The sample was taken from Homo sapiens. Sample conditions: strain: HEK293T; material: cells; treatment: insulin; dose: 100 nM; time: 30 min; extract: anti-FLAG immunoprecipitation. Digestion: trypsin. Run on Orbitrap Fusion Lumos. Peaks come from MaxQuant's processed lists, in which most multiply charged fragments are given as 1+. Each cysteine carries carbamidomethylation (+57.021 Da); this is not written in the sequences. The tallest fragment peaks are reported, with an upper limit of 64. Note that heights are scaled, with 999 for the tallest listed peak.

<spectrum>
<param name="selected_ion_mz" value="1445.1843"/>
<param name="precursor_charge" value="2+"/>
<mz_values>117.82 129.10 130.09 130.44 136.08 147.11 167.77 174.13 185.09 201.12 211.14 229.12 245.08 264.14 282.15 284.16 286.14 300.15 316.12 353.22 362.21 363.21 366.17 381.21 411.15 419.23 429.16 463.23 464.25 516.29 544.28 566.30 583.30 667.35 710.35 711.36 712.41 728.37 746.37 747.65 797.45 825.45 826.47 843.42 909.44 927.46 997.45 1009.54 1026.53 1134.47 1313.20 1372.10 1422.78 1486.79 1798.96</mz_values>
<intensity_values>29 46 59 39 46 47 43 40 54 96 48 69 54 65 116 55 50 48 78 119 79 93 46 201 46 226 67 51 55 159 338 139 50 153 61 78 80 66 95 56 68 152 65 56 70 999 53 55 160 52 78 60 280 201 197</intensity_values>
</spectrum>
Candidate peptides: {"VEAEDVGVYYCAHNLELPYTFGGGTK": "fairly confident, 90%"}
Elemental formula: C130H189N31O42S | Calculated mass: 2888.3327 Da | Share of listed intensity explained: 40% | Backbone bonds with an ion: 8 of 25 | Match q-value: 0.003 | Stretches of unproven order: V1-E2, E4-L17, P18-Y19, G23-T25
Ion assignments: 147.11 y1+; 362.21 y4+; 419.23 y5+; 566.30 y6+; 667.35 y7+; 927.46 y9+; 229.12 b2+; 300.15 b3+; 1372.10 b25++; 129.10 y1-H2O+; 130.09 y1-NH3+; 909.44 y9-H2O+; 282.15 b3-H2O+; 201.12 a2+; 316.12 AED internal; 136.08 immonium Y